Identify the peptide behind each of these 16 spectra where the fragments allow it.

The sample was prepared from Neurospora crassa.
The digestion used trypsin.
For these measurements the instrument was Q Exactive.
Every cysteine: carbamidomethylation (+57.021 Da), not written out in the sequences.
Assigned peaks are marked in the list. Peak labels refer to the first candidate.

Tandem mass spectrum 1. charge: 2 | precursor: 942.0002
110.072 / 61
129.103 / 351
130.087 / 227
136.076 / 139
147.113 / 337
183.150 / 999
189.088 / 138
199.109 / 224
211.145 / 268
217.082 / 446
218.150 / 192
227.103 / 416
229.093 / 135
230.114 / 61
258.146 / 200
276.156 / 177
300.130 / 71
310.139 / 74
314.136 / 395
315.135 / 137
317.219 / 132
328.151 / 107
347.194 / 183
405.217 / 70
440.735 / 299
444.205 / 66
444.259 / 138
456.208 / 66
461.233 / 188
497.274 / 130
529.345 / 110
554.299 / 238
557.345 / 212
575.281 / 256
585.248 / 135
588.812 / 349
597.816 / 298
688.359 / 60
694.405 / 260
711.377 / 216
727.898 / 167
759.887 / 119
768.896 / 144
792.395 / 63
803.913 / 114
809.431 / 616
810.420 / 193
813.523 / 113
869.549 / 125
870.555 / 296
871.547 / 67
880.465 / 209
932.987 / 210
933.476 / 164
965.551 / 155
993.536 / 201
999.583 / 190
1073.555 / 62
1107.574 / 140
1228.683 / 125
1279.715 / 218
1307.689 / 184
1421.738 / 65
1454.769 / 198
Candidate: no peptide assigned

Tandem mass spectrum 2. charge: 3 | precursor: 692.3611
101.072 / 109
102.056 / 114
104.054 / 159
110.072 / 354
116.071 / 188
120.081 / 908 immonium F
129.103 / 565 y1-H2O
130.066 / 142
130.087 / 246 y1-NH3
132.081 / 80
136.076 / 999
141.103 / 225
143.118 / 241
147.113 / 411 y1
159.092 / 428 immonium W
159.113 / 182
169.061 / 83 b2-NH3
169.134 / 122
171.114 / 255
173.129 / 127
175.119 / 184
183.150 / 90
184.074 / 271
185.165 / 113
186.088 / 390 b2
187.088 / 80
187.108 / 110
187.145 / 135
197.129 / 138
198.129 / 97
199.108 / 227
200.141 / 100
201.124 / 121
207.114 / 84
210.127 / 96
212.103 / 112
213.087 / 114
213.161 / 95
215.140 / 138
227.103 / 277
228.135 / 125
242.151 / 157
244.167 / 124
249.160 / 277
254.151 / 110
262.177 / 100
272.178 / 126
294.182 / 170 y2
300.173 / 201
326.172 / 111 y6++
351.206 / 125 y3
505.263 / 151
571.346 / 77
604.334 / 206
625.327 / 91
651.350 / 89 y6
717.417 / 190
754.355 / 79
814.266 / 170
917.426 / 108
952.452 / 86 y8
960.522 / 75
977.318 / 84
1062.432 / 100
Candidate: ANFPPPPVSTIDWSNVGFK via the M+2 peak
Confidence in the match: moderate, 75%
Competing matches: AVALGVAVGSGYLYETTFEK (very weak, 5%)
More than one sequence is compatible with the scan.

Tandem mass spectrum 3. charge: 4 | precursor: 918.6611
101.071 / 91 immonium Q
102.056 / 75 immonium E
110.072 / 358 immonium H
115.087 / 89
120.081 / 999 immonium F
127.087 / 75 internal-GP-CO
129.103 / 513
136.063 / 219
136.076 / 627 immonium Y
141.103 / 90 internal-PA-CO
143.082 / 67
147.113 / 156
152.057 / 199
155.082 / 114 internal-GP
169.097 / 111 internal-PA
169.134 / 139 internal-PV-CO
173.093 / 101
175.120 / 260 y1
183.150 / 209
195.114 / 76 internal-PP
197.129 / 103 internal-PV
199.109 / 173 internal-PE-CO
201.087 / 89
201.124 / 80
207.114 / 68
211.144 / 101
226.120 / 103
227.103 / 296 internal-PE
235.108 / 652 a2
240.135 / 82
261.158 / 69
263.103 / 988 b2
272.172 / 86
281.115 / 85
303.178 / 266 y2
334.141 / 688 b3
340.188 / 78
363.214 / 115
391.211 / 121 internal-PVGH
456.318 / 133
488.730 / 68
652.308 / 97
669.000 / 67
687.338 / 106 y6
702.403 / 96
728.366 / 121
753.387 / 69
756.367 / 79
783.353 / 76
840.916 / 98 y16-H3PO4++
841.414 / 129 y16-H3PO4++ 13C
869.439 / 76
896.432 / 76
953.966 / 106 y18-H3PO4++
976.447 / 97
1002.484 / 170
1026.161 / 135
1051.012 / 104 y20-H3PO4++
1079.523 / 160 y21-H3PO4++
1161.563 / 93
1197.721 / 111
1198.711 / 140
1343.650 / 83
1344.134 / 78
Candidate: DFAYPVGHPMHYGPPPEPSRPPSGMTT(+79.97)PASEQR via the M+1 peak
Confidence in the match: very weak, 25%
Competing matches: DFAYPVGHPMHYGPPPEPS(+79.97)RPPSGMTTPASEQR via the M+1 peak (very weak, 20%); DFAYPVGHPMHYGPPPEPSRPPS(+79.97)GMTTPASEQR via the M+1 peak (very weak, 15%); DFAYPVGHPMHYGPPPEPSRPPSGMT(+79.97)TPASEQR via the M+1 peak (very weak, 10%)
The site of the modification is ambiguous.

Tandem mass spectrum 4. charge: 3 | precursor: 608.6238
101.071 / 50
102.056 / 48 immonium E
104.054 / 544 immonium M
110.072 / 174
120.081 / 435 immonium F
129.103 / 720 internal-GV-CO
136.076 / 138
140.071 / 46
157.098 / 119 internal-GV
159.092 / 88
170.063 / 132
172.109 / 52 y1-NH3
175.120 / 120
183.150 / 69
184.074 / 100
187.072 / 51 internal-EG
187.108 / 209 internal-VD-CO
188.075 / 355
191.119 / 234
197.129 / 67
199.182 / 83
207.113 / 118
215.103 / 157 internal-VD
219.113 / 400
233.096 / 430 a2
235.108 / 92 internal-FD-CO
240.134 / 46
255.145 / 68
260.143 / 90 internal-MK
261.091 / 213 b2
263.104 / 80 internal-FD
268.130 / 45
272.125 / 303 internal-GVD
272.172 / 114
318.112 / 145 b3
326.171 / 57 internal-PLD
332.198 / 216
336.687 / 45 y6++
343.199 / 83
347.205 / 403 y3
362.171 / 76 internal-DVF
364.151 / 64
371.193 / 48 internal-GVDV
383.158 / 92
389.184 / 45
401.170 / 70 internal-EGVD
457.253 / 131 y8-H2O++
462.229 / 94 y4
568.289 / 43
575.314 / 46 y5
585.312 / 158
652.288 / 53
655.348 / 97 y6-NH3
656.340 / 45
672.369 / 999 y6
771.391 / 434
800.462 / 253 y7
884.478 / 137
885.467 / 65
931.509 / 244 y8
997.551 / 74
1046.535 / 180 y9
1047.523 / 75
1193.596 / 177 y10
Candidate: MEGVDVFDMKPLDASR(+14.02)
Confidence in the match: weak, 40%
Competing matches: MEGVDVFDMKPLD(+14.02)ASR (very weak, 30%)
The site of the modification is ambiguous.

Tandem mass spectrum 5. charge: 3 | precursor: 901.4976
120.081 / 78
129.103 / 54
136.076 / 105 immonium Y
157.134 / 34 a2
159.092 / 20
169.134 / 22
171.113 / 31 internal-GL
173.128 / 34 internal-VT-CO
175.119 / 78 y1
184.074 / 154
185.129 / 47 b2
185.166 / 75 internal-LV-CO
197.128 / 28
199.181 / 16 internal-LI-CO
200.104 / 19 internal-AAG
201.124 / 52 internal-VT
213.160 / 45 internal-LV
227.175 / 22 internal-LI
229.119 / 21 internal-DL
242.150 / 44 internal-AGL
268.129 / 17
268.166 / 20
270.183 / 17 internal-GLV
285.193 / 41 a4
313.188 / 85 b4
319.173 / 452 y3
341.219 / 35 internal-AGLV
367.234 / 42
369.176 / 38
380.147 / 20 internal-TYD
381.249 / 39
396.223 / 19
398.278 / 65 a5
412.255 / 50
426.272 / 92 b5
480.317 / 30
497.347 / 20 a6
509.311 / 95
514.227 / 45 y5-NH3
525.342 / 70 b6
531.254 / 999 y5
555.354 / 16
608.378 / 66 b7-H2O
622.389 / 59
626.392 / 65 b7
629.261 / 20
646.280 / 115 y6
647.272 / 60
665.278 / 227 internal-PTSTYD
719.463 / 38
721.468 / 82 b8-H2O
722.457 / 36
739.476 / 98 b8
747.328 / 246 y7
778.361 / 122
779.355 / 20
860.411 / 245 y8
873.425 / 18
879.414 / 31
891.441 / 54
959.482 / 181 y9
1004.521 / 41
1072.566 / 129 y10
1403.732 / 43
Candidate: LAAGLVTLPTSTYDLILVLTDPDGSR via the M+1 peak
Confidence in the match: very strong, 99%
Competing matches: -
Modifications: none | Calculated monoisotopic mass: 2700.4586 Da

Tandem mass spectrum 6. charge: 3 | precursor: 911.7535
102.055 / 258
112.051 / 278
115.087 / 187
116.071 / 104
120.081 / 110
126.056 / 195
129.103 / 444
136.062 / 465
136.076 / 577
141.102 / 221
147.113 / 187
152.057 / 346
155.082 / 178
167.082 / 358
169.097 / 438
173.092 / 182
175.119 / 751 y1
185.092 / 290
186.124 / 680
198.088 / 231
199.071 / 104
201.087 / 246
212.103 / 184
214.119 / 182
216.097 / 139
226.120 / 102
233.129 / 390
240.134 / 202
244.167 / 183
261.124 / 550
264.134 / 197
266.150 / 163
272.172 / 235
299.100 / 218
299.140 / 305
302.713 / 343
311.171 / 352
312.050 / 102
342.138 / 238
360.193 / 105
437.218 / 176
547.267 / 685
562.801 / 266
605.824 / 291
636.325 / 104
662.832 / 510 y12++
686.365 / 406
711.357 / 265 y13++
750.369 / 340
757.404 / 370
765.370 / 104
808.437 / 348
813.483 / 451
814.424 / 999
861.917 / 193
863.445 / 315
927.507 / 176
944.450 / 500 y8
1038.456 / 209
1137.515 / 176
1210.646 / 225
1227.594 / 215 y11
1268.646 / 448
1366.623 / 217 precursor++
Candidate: N(+0.98)GS(+79.97)VATTTSQPSVPPPSVPAACLPCR via the M+1 peak
Confidence in the match: weak, 55%
Competing matches: -

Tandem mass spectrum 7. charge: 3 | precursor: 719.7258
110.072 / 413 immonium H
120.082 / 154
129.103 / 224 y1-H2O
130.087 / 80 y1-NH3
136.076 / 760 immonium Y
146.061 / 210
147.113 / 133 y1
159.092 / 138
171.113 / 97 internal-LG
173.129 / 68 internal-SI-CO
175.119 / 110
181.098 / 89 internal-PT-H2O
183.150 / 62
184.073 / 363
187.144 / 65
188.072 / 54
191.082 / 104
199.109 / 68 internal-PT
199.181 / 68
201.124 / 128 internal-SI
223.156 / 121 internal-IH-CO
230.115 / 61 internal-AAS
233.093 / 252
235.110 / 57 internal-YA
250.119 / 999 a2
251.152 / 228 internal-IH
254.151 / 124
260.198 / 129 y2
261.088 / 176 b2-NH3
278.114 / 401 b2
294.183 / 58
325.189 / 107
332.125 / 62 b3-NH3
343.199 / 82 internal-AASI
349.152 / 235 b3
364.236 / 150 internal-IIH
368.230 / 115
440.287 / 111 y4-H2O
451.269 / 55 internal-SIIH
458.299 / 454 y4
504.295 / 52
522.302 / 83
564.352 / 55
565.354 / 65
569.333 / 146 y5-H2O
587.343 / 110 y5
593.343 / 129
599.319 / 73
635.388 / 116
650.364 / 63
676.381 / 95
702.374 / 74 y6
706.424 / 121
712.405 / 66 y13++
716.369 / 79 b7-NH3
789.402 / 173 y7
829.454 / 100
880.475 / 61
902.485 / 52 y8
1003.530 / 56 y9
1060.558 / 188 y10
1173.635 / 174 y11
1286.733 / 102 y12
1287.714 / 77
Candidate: NYAASIIHLLGTLSDEPTLK via the M+1 peak
Confidence in the match: very strong, 99%
Competing matches: -
Modifications: none | Calculated monoisotopic mass: 2155.1525 Da

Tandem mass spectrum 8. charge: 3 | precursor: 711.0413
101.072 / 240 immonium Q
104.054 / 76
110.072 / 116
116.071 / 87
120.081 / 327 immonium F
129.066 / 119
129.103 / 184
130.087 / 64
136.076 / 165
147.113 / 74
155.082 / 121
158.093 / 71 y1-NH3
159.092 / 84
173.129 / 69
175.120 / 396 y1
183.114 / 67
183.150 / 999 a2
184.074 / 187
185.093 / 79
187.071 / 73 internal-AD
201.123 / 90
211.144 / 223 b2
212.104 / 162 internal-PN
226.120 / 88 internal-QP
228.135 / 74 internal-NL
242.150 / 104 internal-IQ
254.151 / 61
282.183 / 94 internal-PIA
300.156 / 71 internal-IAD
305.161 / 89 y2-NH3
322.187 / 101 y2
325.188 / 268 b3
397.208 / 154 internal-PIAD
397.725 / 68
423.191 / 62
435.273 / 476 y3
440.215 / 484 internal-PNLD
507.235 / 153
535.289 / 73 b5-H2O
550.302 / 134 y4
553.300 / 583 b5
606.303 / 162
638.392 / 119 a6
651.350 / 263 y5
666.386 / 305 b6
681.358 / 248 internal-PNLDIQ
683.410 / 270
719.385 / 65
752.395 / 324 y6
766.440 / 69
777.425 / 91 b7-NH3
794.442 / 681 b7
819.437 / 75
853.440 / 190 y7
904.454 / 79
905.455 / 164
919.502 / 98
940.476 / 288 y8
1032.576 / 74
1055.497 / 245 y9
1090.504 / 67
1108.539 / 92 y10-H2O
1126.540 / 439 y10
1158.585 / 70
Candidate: IPNLDIQPIADSTTTDLFR via the M+1 peak
Confidence in the match: very strong, 98%
Competing matches: -
Modifications: none | Calculated monoisotopic mass: 2129.1004 Da

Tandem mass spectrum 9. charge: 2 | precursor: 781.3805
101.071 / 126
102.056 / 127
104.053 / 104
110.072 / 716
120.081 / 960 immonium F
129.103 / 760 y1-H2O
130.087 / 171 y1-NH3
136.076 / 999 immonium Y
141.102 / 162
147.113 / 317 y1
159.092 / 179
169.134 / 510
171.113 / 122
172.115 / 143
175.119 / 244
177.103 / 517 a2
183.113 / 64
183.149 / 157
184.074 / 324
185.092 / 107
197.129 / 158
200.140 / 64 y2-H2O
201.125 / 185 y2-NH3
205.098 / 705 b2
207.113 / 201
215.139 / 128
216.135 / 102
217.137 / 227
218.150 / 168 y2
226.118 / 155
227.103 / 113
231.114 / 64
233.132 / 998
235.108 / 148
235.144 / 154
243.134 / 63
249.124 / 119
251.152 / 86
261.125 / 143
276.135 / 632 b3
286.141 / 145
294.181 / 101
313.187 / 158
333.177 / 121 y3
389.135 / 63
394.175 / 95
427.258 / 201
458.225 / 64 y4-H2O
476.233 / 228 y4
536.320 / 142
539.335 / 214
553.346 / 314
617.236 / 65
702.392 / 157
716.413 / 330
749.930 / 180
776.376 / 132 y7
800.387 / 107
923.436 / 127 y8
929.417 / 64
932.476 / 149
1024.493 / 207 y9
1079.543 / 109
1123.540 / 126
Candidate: GFAYVTFNSVE(+14.02)DAK
Confidence in the match: strong, 90%
Competing matches: -
Modifications: methylation on E11 | Calculated monoisotopic mass: 1560.7460 Da

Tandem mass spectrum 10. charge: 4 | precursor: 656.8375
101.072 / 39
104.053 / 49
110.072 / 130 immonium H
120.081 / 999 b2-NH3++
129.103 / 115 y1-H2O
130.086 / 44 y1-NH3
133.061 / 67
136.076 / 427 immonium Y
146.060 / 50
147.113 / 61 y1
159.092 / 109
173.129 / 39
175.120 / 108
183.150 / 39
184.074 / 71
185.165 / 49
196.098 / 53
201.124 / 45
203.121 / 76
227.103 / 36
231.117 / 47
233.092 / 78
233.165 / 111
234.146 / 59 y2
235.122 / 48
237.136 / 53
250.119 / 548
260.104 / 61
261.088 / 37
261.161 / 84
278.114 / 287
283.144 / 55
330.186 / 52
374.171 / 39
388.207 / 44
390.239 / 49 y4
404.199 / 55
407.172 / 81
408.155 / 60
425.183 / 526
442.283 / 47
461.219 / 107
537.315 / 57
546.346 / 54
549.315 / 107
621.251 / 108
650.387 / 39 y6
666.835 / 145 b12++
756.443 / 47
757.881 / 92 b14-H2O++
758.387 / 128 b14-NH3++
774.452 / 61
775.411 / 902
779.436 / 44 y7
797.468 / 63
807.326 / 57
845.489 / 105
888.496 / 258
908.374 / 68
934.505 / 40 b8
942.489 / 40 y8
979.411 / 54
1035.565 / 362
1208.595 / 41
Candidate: VRDELIAHEGPDVTFYEFLGVSK via the M+3 peak
Confidence in the match: strong, 90%
Competing matches: -
Modifications: none | Calculated monoisotopic mass: 2620.3173 Da

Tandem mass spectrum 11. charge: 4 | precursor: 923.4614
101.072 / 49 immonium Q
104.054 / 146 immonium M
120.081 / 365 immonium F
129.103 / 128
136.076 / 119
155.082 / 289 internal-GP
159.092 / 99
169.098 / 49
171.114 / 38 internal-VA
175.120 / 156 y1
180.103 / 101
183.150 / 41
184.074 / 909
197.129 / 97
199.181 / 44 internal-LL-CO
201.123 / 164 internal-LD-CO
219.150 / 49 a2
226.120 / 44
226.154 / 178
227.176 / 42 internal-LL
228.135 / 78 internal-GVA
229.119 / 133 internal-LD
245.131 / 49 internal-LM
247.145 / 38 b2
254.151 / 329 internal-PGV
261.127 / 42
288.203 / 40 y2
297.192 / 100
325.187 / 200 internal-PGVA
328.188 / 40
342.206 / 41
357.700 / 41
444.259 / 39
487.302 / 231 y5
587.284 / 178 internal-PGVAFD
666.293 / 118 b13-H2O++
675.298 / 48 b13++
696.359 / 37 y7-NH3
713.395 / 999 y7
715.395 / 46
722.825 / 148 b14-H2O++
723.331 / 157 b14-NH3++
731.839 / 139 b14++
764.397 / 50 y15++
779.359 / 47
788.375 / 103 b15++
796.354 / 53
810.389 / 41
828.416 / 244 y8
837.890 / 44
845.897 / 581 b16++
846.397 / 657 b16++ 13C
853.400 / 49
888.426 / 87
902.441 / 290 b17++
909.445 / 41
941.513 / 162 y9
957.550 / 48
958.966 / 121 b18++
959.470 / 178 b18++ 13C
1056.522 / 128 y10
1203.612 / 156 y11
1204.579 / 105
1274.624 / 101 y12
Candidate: VFGGPDAHHSDQTLLDLILMPGVAFDIDPEAGAIR via the M+3 peak
Confidence in the match: very strong, 99%
Competing matches: -
Modifications: none | Calculated monoisotopic mass: 3686.8403 Da

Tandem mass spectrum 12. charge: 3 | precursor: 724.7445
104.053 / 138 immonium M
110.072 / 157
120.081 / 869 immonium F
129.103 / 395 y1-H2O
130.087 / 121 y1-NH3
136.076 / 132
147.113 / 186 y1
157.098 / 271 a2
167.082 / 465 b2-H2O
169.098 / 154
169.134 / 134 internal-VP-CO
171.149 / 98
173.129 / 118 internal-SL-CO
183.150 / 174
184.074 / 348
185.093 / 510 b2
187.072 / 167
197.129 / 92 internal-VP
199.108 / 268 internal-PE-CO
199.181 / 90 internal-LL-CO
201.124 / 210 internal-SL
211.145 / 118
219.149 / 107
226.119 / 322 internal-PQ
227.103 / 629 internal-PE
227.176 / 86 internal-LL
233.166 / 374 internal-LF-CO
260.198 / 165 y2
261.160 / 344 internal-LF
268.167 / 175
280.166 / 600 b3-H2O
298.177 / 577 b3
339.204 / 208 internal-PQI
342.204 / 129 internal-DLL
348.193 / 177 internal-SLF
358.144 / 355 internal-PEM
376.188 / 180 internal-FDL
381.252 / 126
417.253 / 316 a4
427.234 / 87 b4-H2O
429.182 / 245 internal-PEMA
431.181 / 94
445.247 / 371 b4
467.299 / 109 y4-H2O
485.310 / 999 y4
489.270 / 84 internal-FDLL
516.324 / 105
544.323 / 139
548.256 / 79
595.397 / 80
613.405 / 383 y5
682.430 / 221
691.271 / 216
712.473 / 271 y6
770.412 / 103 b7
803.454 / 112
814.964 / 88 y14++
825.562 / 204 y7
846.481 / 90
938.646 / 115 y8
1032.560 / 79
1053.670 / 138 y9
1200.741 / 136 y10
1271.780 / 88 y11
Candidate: PSLFVPEMAFDLLVKPQIK
Confidence in the match: very strong, 99%
Competing matches: -
Modifications: none | Calculated monoisotopic mass: 2171.2064 Da

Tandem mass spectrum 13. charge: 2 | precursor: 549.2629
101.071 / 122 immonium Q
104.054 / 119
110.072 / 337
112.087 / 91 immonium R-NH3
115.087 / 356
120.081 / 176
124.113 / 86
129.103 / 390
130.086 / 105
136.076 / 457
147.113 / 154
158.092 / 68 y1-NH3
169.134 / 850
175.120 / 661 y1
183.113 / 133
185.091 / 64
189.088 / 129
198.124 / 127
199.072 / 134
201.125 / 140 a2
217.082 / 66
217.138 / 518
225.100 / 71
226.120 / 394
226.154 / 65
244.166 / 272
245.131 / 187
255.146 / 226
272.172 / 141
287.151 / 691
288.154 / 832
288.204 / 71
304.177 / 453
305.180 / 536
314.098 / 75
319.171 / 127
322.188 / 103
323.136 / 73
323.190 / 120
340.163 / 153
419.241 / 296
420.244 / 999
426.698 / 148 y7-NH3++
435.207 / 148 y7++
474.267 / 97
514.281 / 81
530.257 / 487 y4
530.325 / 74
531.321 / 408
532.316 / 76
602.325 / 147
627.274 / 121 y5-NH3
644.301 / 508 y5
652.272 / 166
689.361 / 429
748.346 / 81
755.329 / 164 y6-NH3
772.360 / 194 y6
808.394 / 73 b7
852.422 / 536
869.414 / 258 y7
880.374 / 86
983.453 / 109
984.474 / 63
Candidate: LDPQNPE(+14.02)DR
Confidence in the match: weak, 60%
Competing matches: LDPQNPED(+14.02)R (very weak, 25%)
The site of the modification is ambiguous.

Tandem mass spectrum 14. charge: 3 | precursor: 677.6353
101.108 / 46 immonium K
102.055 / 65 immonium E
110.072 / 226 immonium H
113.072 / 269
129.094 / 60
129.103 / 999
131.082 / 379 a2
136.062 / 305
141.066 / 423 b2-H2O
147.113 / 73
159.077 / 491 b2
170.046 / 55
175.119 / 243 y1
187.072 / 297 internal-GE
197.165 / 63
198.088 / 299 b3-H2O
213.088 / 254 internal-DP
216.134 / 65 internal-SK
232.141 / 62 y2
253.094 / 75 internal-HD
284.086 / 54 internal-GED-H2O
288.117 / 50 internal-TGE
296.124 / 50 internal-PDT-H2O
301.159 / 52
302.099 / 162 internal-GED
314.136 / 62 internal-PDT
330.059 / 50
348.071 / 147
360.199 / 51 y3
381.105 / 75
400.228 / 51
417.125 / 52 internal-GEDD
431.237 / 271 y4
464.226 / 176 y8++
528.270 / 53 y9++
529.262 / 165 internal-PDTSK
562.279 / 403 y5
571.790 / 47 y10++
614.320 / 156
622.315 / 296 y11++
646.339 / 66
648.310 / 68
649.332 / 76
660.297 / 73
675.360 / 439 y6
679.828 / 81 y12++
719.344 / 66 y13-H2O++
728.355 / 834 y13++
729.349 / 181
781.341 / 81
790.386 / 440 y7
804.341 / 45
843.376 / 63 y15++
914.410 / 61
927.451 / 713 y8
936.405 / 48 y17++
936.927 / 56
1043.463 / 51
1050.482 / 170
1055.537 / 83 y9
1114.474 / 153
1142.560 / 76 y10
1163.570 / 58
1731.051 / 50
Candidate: GTGEDDPDTSKHDIMAQGR via the M+1 peak
Confidence in the match: very strong, 99%
Competing matches: -
Modifications: none | Calculated monoisotopic mass: 2028.8807 Da

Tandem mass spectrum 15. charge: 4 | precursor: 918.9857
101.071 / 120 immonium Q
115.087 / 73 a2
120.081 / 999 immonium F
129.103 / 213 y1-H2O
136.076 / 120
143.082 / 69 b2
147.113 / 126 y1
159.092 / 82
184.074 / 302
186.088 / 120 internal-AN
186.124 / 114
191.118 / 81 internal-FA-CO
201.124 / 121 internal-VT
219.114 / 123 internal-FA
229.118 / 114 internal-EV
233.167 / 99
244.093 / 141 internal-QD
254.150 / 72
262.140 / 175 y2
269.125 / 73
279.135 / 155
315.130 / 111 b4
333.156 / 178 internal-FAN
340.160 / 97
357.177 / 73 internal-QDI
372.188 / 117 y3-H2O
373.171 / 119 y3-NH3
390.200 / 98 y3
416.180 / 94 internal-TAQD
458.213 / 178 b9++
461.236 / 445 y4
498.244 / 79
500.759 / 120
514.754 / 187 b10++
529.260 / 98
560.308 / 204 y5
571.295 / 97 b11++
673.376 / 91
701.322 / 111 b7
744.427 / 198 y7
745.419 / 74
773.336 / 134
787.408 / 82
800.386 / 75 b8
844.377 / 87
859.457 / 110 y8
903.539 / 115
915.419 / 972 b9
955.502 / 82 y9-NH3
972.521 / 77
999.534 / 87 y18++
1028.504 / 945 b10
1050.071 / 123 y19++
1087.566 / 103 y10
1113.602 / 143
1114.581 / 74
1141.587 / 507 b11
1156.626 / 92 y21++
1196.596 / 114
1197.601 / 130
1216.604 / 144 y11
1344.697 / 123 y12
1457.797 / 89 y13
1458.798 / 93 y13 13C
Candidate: AAGDRTEVDLIFANVTAQDILLKEDLDALVAQDK via the M+2 peak
Confidence in the match: strong, 90%
Competing matches: AAGDRTEVDLIFAN(+0.98)VTAQDILLKEDLDALVAQDK via the M+1 peak (very weak, 5%)
Deamidation and a 13C precursor both add about 1 Da.
Modifications: none | Calculated monoisotopic mass: 3669.9101 Da

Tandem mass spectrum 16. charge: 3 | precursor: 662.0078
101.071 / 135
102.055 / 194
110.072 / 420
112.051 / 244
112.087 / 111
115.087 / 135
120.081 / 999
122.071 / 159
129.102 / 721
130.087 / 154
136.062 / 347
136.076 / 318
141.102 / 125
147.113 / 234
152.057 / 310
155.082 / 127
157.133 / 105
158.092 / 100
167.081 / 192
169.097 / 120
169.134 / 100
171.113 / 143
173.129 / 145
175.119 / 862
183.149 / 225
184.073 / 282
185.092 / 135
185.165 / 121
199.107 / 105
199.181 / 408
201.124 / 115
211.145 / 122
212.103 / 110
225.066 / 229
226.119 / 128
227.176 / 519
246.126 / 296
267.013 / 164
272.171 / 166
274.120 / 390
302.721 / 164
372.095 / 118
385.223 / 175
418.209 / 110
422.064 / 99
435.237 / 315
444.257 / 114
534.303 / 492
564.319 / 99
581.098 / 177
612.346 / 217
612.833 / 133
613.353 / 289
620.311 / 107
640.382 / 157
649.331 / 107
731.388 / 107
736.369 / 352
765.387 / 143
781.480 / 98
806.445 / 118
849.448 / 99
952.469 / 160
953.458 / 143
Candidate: unidentified